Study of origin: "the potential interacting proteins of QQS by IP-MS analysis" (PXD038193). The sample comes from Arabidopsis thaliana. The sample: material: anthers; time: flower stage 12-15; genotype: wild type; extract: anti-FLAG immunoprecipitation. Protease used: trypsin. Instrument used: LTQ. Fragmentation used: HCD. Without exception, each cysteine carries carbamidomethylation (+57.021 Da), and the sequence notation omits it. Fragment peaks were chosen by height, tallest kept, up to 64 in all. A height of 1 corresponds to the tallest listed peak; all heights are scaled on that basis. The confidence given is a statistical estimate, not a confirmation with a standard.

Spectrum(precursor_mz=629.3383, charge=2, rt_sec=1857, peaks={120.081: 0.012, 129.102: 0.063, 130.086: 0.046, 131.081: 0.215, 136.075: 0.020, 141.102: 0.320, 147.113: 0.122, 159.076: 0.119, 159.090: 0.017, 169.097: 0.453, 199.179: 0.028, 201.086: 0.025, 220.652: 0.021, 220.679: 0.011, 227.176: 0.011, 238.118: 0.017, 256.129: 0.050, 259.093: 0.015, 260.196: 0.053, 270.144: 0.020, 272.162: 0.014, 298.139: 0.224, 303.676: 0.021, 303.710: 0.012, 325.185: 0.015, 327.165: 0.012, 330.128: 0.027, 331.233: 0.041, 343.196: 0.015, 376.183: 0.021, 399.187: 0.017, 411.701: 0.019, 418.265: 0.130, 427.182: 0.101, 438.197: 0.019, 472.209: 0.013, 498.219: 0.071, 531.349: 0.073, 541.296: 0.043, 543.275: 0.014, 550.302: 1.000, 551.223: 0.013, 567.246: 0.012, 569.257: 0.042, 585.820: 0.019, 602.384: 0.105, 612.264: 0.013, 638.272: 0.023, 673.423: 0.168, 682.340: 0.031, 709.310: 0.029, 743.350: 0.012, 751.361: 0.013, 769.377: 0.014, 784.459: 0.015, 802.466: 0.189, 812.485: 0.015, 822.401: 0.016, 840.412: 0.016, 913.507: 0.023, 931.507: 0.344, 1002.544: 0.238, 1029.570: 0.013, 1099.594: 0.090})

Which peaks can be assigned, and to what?
550.302 (y11++); 169.097 (int(AP)); 931.507 (y9); 141.102 (int(AP-CO)); 1002.544 (y10); 298.139 (int(PAE)); 131.081 (a2); 802.466 (y8); 673.423 (y7); 418.265 (y4); 147.113 (y1); 159.076 (b2); 602.384 (y6); 427.182 (int(PAEE)); 1099.594 (y11); 531.349 (y5); 498.219 (int(PAEEA)); 129.102 (y1-H2O); 260.196 (y2); 256.129 (b3); 130.086 (y1-NH3); 541.296 (y11-H2O++); 569.257 (int(PAEEAA)); 331.233 (y3); 709.310 (b8-H2O); 330.128 (int(AEE)); 201.086 (int(AE)); 638.272 (b7-H2O); 438.197 (b5-H2O); 585.820 (y12++); 238.118 (b3-H2O); 822.401 (b9-H2O); 840.412 (b9); 784.459 (y8-H2O); 259.093 (int(EE)); 343.196 (int(AAIS)); 272.162 (int(AIS)); 327.165 (b4)

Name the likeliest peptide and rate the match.
1. SAPAEEAAISALK - 99%

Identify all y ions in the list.
y1, y2, y3, y4, y5, y6, y7, y8, y9, y10, y11 and y12.

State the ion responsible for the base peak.
You are looking at y11++ at m/z 550.302, which corresponds to the last 11 residues (PAEEAAISALK), charge 2+.

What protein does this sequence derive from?
Probable elongation factor 1-gamma 2 (At1g57720, Q9FVT2), residues 123 to 135 (not unique: other genes encoding it, 3).